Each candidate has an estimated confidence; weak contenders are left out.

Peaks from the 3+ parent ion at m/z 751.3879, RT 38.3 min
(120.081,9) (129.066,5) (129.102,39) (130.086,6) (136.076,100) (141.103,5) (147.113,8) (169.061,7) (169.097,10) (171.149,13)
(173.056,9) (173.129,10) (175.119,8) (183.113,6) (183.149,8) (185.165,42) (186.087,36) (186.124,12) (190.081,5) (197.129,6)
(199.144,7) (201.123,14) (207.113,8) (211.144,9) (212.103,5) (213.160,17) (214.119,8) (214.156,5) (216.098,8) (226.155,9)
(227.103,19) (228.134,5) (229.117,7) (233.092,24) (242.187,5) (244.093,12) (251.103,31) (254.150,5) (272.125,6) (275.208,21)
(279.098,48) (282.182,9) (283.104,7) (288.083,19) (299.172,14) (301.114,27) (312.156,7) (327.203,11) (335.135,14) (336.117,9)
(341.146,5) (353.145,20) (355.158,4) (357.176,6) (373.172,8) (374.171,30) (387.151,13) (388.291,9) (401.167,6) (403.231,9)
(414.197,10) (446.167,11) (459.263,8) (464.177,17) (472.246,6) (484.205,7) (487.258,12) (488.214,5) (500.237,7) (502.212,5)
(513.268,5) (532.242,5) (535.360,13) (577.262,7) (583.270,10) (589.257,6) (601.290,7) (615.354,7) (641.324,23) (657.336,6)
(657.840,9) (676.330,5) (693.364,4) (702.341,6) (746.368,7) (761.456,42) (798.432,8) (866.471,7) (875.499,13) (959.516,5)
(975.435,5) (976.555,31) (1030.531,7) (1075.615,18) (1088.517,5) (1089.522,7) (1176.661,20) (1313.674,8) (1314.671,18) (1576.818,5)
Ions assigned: 136.076 (imm. Y), 279.098 (b(2)), 761.456 (y(6)), 129.102 (y(1)-H2O), 976.555 (y(8)), 251.103 (a(2)), 374.171 (PEF internal), 301.114 (DGQ internal), 275.208 (y(2)), 1176.661 (y(10)), 288.083 (GDD internal), 1075.615 (y(9)), 464.177 (b(4)), 299.172 (GQI internal), 875.499 (y(7)), 535.360 (y(4)), 387.151 (VGDD internal), 487.258 (PEFI internal), 446.167 (b(4)-H2O), 414.197 (DGQI internal), 336.117 (b(3)), 388.291 (y(3)), 120.081 (imm. F), 147.113 (y(1)), 577.262 (b(5)), 615.354 (PEFIK internal), 401.167 (GDDL internal), 130.086 (y(1)-NH3), 272.125 (VGD internal), 1576.818 (y(14)), 488.214 (NPEF internal), 341.146 (NPE internal), 676.330 (b(6)), 959.516 (y(8)-NH3)
Top hit: YDGQIVGDDLTVTNPEFIKK
Confidence in the match: 99%
Mods: none
Monoisotopic mass: 2251.1372 Da
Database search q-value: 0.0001
Source protein: Enolase (ENO, Q9HDT3)
Residues: 315-334
Precursor neutral mass: 2251.142 Da
Cleavage: one end was not made by the enzyme
Residues the ladder does not order: Y1-D2, G7-L10, P15-E16

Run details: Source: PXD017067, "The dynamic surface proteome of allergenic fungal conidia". Sample conditions: organism: Alternaria alternata; material: resting conidia. The peptides come from proteins digested with trypsin. Spectrometer: Q Exactive.